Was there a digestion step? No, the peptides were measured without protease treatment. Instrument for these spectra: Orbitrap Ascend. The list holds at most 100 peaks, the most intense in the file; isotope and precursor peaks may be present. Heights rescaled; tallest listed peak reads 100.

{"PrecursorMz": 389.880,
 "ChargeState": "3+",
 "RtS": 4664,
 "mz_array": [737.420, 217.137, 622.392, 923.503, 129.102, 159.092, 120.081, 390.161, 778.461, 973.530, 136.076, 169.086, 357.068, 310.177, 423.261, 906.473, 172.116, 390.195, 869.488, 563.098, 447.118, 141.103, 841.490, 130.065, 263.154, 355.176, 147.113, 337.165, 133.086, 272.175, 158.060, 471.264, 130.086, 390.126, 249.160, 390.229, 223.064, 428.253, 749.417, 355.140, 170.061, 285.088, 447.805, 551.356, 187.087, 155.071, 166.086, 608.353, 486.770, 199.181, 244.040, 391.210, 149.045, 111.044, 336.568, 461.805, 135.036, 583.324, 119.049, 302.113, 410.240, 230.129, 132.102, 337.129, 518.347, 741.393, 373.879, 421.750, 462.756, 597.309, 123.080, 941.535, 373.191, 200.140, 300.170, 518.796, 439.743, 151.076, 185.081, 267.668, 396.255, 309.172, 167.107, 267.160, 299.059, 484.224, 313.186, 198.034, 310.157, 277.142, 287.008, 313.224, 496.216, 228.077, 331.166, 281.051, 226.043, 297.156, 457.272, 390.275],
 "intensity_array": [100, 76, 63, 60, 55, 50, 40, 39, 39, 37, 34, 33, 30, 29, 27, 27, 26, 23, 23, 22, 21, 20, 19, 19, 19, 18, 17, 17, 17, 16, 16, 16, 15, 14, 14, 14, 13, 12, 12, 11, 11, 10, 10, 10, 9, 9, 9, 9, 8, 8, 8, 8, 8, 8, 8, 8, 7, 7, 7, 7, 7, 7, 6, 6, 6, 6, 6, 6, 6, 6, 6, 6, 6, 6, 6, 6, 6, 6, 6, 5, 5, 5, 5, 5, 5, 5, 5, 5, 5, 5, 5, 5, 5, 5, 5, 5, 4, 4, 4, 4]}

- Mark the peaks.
  129.10,y1-H2O
130.09,y1-NH3
136.08,immonium Y
147.11,y1
159.09,immonium W
217.14,a2
267.67,y4-NH3(2+)
310.18,y2
313.22,int(AKL)
373.19,b6(2+)
423.26,y3
428.25,int(DAKL)
518.80,y8(2+)
551.36,y4
622.39,y5
737.42,y6
906.47,y7-NH3
923.50,y7

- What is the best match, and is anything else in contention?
  MLWDAKLYK
Estimated confidence: firm

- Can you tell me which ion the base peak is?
  Ion y6 is the peak at m/z 737.420: the last 6 residues (DAKLYK), charge 1+.

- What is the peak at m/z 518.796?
  Ion y8(2+) is the peak at m/z 518.796: the last 8 residues (LWDAKLYK), charge 2+.